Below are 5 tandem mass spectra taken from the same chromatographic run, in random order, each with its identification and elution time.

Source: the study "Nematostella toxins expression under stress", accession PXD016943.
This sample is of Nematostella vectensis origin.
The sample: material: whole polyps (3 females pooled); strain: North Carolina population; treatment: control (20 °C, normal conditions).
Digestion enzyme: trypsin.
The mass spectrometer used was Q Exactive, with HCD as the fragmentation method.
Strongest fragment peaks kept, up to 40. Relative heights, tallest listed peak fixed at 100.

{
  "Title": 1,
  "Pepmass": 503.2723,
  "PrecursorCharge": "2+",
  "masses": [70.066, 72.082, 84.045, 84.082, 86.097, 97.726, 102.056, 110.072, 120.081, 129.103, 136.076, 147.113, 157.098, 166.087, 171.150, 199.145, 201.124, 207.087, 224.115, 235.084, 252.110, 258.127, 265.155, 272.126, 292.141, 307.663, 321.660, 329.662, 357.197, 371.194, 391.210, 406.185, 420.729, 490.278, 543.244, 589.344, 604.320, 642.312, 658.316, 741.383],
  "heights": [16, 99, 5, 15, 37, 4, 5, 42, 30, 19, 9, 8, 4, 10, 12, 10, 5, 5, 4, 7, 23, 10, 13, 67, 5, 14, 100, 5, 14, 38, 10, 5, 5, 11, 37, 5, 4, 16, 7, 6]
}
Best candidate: HNPGHVVVF 98%
Assignments: immonium P at 70.066, immonium V at 72.082, immonium H at 110.072, immonium F at 120.081, y1 at 166.087, int. VV-CO at 171.150, int. VV at 199.145, a2 at 224.115, b2-NH3 at 235.084, b2 at 252.110, y2 at 265.155, b5^2 at 272.126, int. PGH at 292.141, b6^2 at 321.660, b7^2 at 371.194, int. PGHV at 391.210, b4 at 406.185, b8^2 at 420.729, int. PGHVV at 490.278, b5 at 543.244, int. PGHVVV at 589.344, b6 at 642.312, b7 at 741.383
Recorded at 43.9 min

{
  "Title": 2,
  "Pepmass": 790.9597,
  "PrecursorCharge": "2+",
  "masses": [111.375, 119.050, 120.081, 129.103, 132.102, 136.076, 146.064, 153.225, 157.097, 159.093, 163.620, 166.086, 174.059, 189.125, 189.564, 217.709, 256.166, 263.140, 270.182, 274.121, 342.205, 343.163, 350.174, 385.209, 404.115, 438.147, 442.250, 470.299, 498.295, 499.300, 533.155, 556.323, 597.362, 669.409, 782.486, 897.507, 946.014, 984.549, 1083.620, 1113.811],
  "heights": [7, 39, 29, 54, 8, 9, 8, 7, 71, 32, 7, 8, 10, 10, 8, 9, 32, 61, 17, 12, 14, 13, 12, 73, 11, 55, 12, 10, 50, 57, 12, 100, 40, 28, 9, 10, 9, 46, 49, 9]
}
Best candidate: [Carbamyl]-ILDIVSDLIGPNIR 90%
Assignments: a1 at 129.103, b1 at 157.097, b2 at 270.182, int. LDI at 342.205, b3 at 385.209, a4 at 470.299, b4 at 498.295, y4 at 499.300, y5 at 556.323, b5 at 597.362, y6 at 669.409, y7 at 782.486, y9 at 984.549, y10 at 1083.620
Recorded at 185.3 min

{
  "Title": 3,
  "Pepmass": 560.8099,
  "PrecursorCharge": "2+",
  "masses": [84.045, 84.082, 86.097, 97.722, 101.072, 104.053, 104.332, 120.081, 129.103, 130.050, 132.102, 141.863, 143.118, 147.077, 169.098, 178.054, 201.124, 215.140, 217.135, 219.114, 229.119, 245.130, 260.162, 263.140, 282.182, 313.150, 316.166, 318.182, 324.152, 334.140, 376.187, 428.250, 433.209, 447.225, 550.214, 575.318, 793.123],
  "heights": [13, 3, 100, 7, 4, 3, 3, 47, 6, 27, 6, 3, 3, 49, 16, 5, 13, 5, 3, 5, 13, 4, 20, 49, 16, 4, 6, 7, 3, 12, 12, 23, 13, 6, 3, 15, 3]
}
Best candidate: IDFAVFPALQ 99%
Assignments: immonium Q-NH3 at 84.045, immonium L/I at 86.097, immonium Q at 101.072, immonium F at 120.081, y1-NH3 at 130.050, y1 at 147.077, int. PA at 169.098, a2 at 201.124, int. FP-CO at 217.135, int. FA at 219.114, b2 at 229.119, int. FP at 245.130, y2 at 260.162, int. PAL at 282.182, int. FPA at 316.166, int. FAV at 318.182, int. DFA at 334.140, b3 at 376.187, y4 at 428.250, int. DFAV at 433.209, b4 at 447.225, y5 at 575.318
Recorded at 144.2 min

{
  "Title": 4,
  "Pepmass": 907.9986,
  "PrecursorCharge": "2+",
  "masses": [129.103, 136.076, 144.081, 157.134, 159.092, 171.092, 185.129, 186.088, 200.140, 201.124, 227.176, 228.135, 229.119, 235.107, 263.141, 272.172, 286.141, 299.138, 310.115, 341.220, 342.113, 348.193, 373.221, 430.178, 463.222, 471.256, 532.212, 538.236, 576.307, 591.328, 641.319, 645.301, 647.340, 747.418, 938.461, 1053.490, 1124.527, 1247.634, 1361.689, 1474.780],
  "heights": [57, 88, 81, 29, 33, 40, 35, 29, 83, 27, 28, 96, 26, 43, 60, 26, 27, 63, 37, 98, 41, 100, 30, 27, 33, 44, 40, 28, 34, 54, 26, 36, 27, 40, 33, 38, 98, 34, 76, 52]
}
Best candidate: NLLLNGDNTLGVAFTPR 99%
Assignments: a2 at 200.140, b2 at 228.135, y2 at 272.172, b3 at 341.220, y3 at 373.221, y5 at 591.328, y7 at 747.418, b9-NH3 at 938.461, y12 at 1247.634, y13 at 1361.689, y14 at 1474.780
Recorded at 117.7 min

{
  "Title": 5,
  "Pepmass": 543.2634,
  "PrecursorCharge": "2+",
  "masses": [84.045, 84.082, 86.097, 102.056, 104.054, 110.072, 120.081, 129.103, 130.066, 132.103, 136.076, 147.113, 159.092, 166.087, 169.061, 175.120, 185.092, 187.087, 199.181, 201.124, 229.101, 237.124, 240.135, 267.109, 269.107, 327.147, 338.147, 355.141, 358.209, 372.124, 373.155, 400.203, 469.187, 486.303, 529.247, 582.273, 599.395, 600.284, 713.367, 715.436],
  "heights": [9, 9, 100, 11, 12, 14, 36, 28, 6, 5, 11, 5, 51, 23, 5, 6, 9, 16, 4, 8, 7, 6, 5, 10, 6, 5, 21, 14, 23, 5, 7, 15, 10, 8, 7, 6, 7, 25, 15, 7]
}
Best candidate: EGWLAEHML 99%
Assignments: immonium E-H2O at 84.045, immonium L/I at 86.097, a1 at 102.056, immonium M at 104.054, immonium H at 110.072, y1 at 132.103, immonium W at 159.092, b2-H2O at 169.061, int. EH at 267.109, int. HM at 269.107, int. AEH at 338.147, b3-H2O at 355.141, b3 at 373.155, y3 at 400.203, int. AEHM at 469.187, y4 at 529.247, y5-H2O at 582.273, y5 at 600.284, y6 at 713.367
Recorded at 106.9 min